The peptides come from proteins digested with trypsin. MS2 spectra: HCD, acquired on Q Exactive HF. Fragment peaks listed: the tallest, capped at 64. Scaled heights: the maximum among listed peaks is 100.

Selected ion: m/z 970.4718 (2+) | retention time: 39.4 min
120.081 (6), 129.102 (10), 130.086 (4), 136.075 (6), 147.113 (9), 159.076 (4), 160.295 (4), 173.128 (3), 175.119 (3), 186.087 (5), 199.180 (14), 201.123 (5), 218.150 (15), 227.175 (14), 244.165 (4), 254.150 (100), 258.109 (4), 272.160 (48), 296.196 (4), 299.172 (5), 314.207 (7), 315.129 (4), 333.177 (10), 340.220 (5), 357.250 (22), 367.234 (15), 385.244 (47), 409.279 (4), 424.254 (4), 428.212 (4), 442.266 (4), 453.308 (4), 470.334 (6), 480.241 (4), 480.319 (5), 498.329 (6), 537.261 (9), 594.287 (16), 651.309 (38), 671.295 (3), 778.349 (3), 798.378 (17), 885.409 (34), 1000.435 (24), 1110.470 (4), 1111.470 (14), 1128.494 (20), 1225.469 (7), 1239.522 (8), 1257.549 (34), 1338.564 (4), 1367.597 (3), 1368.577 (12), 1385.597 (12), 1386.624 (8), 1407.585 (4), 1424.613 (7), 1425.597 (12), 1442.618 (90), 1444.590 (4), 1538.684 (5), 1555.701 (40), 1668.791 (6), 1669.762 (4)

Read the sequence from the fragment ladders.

Precursor neutral mass is 1938.929 Da (m/z 970.4718, charge state 2+).

y series, read from the C-terminus, starting from water plus a proton (19.018):
y1 147.113: +128.095 = K
y2 218.150: +71.037 = A
y3 333.177: +115.027 = D
y4 480.241: +147.064 = F
y5 537.261: +57.020 = G
y6 594.287: +57.026 = G
y7 651.309: +57.022 = G
y8 798.378: +147.069 = F
y9 885.409: +87.031 = S
y10 1000.435: +115.026 = D
y11 1128.494: +128.059 = Q
y13 1385.597: +257.103 = possibly A + W, or C(+57.02) + P, or E + Q (order not shown)
y14 1442.618: +57.021 = G
y15 1555.701: +113.083 = L/I
y16 1668.791: +113.090 = L/I
Taking the last y ion from MH+ leaves 271.15 = possibly D + R (order not shown)

The b ladder begins at 1.007 (a proton) and is read from the N-terminus:
b2 159.076: +158.069 = possibly A + S, or G + T (order not shown)
b3 272.160: +113.084 = L/I
b4 385.244: +113.084 = L/I
b5 498.329: +113.085 = L/I

Result: [158.069]LLLG[257.103]QDSFGGGFDAK, incomplete where a mass is shown. Leu and Ile weigh the same, so both are written L.

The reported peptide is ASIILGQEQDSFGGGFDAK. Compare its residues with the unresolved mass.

158.069: AS, 158.069 by calculation
257.103: QE, 257.101 by calculation
Whole peptide: calculated 1938.932 Da, measured 1938.929.

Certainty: 99%
Matched peaks:
F immonium	120.081
y1-H2O	129.102
y1-NH3	130.086
y1	147.113
b2	159.076
int GQ	186.087
int II-CO	199.180
y2-NH3	201.123
y2	218.150
int II	227.175
a3	244.165
b3-H2O	254.150
int QE	258.109
b3	272.160
int SII-H2O	296.196
int LGQ	299.172
int SII	314.207
int GQE	315.129
y3	333.177
a4	357.250
b4-H2O	367.234
b4	385.244
int LGQE	428.212
a5	470.334
y4	480.241
b5-H2O	480.319
b5	498.329
y5	537.261
y6	594.287
y7	651.309
y15^2	778.349
y8	798.378
y9	885.409
y10	1000.435
y11-NH3	1111.470
y11	1128.494
y12-H2O	1239.522
y13-NH3	1368.577
y13	1385.597
y14-H2O	1424.613
y14-NH3	1425.597
y14	1442.618
y15-NH3	1538.684
y15	1555.701
y16	1668.791